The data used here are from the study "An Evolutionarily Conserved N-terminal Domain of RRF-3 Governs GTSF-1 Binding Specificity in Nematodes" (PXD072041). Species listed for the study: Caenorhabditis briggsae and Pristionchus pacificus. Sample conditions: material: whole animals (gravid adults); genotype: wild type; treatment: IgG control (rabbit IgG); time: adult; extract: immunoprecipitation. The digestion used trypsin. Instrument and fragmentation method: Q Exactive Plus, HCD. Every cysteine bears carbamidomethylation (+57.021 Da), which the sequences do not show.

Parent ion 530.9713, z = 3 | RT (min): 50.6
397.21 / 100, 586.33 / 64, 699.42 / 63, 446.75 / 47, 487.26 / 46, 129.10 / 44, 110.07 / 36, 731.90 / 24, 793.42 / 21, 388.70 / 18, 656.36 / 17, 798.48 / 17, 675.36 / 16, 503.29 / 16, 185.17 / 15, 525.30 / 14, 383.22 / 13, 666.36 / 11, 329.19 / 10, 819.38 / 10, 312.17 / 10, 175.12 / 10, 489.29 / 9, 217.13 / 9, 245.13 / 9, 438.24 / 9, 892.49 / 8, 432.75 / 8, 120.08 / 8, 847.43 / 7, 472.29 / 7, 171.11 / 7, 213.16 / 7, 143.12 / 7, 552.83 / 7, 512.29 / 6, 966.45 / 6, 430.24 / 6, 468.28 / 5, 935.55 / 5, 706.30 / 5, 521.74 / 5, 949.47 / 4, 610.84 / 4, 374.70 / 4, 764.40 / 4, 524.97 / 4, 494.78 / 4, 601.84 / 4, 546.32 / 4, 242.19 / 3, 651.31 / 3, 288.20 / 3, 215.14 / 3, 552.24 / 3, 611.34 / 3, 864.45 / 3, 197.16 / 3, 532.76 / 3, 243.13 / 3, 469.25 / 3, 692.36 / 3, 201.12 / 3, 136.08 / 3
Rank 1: KLEEGVHVIVGTPGR [99%]
Mods: none | Theoretical neutral mass: 1589.8889 Da | Mass error: +2.0 ppm | Matched intensity: 76% | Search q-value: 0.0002 | Protein: Eukaryotic initiation factor 4A (WBGene00089797, A0A454XQC8) | Taxon: Pristionchus pacificus
Peak labels: [(110.07, "imm(H)"), (175.12, "y1+"), (185.17, "VI-CO internal"), (213.16, "VI internal"), (215.14, "LE-CO internal"), (242.19, "b2+"), (243.13, "LE internal"), (312.17, "y3-NH3+"), (329.19, "y3+"), (388.70, "b7-NH3++"), (397.21, "b7++"), (430.24, "y4+"), (438.24, "b8-NH3++"), (446.75, "b8++"), (468.28, "y9++"), (469.25, "y5-H2O+"), (487.26, "y5+"), (494.78, "b9-NH3++"), (503.29, "b9++"), (524.97, "precursor-H2O+++"), (525.30, "precursor-NH3+++"), (546.32, "y11++"), (552.83, "b10++"), (586.33, "y6+"), (601.84, "y12-H2O++"), (610.84, "y12++"), (656.36, "b6+"), (666.36, "y13-H2O++"), (675.36, "y13++"), (699.42, "y7+"), (731.90, "y14++"), (793.42, "b7+"), (798.48, "y8+"), (892.49, "b8+"), (935.55, "y9+")]